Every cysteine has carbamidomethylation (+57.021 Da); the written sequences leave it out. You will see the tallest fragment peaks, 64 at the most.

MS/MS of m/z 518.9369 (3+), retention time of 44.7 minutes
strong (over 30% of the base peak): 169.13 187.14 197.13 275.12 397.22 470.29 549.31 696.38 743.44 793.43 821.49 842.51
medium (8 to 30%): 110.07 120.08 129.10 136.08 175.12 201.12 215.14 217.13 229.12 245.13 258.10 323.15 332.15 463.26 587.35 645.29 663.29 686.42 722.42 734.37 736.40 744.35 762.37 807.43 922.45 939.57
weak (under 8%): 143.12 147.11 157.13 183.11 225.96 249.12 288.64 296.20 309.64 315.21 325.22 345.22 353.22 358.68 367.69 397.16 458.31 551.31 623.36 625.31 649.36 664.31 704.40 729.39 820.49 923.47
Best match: HHPFGSVPFGFGIR 99%
PTMs: none
Elemental formula: C75H103N21O16
Precursor mass error: -0.2 ppm
Backbone bonds with an ion: 8 of 13
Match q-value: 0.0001
Order not fixed by the main ion series: P3-G5, G10-F11, G12-I13
Fragment matches: {"110.07": "immonium H", "120.08": "immonium F", "175.12": "y(1)", "275.12": "b(2)", "288.64": "b(5) 2+", "323.15": "b(6)-H2O 2+", "332.15": "b(6) 2+", "345.22": "y(3)", "397.22": "y(7) 2+", "549.31": "y(5)", "645.29": "b(6)-H2O", "663.29": "b(6)", "696.38": "y(6)", "734.37": "a(7)", "744.35": "b(7)-H2O", "762.37": "b(7)", "793.43": "y(7)"}

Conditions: The sample originates from Scophthalmus maximus. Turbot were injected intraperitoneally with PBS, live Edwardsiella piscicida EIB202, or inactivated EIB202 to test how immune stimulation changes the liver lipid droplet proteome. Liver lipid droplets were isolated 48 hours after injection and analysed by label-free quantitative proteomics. Sample details: material: liver lipid droplets; time: 48 hours post-injection; treatment: PBS injection (control). The peptides come from proteins digested with trypsin. The measurements used Q Exactive HF as the mass spectrometer and HCD for fragmentation.